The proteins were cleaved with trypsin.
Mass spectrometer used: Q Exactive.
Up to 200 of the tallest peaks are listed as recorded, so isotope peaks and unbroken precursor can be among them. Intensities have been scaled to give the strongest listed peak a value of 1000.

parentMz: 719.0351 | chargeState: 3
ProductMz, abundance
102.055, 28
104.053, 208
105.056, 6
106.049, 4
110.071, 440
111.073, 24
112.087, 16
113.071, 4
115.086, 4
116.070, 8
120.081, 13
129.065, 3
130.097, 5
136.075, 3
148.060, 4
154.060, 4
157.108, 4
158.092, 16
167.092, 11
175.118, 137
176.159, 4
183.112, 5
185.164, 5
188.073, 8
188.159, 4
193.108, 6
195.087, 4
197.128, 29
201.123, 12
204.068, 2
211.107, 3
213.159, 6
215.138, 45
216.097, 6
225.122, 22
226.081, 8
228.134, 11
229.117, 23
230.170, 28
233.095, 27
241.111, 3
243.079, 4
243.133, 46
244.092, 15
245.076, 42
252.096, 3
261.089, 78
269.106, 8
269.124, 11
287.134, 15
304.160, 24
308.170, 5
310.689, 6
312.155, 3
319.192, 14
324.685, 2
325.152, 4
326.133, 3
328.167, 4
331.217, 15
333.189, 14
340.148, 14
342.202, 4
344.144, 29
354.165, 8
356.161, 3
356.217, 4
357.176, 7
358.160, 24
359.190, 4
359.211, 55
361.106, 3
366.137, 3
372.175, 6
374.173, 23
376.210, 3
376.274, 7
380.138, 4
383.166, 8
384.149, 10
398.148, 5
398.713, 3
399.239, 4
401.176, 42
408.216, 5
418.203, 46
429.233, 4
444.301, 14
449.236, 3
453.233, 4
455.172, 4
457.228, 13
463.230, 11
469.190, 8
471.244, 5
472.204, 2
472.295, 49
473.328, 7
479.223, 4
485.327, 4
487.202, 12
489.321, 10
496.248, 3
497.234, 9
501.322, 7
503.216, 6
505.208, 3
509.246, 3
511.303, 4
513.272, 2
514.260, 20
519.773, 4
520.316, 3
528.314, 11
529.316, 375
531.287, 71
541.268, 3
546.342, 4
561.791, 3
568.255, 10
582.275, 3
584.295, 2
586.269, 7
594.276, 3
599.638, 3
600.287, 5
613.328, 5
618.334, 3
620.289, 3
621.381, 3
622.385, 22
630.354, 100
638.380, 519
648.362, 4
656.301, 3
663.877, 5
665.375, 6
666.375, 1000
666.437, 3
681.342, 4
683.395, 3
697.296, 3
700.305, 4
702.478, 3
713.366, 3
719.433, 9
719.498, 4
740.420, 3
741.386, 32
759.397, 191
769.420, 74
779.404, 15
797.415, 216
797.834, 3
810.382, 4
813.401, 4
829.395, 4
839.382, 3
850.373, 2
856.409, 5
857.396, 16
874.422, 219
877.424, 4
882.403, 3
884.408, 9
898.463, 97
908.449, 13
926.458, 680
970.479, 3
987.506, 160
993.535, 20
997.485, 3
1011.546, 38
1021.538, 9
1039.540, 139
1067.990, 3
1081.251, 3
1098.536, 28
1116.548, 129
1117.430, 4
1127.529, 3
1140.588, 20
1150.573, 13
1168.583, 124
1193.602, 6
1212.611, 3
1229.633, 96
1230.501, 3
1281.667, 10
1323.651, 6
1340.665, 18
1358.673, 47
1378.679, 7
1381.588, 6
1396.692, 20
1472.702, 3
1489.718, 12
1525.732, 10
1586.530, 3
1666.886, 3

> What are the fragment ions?
175.118: y1, 304.160: y2, 418.203: y3, 531.287: y4, 630.354: y5, 759.397: y6, 874.422: y7, 987.506: y8, 1116.548: y9, 1229.633: y10, 1358.673: y11, 1489.718: y12, 359.211: b1, 472.295: b2, 529.316: b3, 666.375: b4, 797.415: b5, 926.458: b6, 1039.540: b7, 1168.583: b8, 1281.667: b9, 1396.692: b10, 1525.732: b11, 157.108: y1-H2O, 158.092: y1-NH3, 287.134: y2-NH3, 401.176: y3-NH3, 513.272: y4-H2O, 514.260: y4-NH3, 613.328: y5-NH3, 741.386: y6-H2O, 856.409: y7-H2O, 857.396: y7-NH3, 970.479: y8-NH3, 1098.536: y9-H2O, 1212.611: y10-NH3, 1340.665: y11-H2O, 511.303: b3-H2O, 648.362: b4-H2O, 324.685: b4-H2O(2+), 779.404: b5-H2O, 908.449: b6-H2O, 1021.538: b7-H2O, 1150.573: b8-H2O, 1378.679: b10-H2O, 331.217: a1, 444.301: a2, 501.322: a3, 638.380: a4, 769.420: a5, 898.463: a6, 1011.546: a7, 1140.588: a8, 167.092: GH-CO internal, 185.164: VL-CO internal, 195.087: GH internal, 201.123: ID-CO internal, 213.159: VL internal, 215.138: EL-CO internal, 216.097: NE-CO internal, 225.122: EL-H2O internal, 226.081: NE-H2O internal, 228.134: LN internal, 229.117: ID internal, 233.095: ME-CO internal, 241.111: HM-CO internal, 243.079: ME-H2O internal, 243.133: EL internal, 244.092: NE internal, 245.076: DE internal, 261.089: ME internal, 269.106: HM internal, 308.170: LGH internal, 326.133: DEV-H2O internal, 340.148: EID-H2O internal, 342.202: EVL internal, 344.144: DEV internal, 354.165: ELE-H2O internal, 356.161: MEL-H2O internal, 356.217: LEI internal, 357.176: LNE internal, 358.160: EID internal, 372.175: ELE internal, 374.173: MEL internal, 380.138: HME-H2O internal, 398.148: HME internal, 455.172: GHME internal, 457.228: IDEV internal, 471.244: LEID internal, 487.202: EIDE internal, 503.216: MELE internal, 102.055: imm E, 104.053: imm M, 110.071: imm H, 112.087: imm R-NH3, 230.170: intact tag, 105.056: imm M 13C, 111.073: imm H 13C

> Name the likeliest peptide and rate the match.
(tmt)-ELGHMELEIDEVLNER [99%]

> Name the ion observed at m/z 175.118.
The peak at m/z 175.118 is y1: the last residue (R), charge 1+.

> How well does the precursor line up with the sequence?
The deviation from the calculated m/z of 719.0349 is +0.2 ppm.

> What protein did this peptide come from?
Uncharacterized protein (NEMVEDRAFT_v1g63023, A7RM94), residues 83 to 98.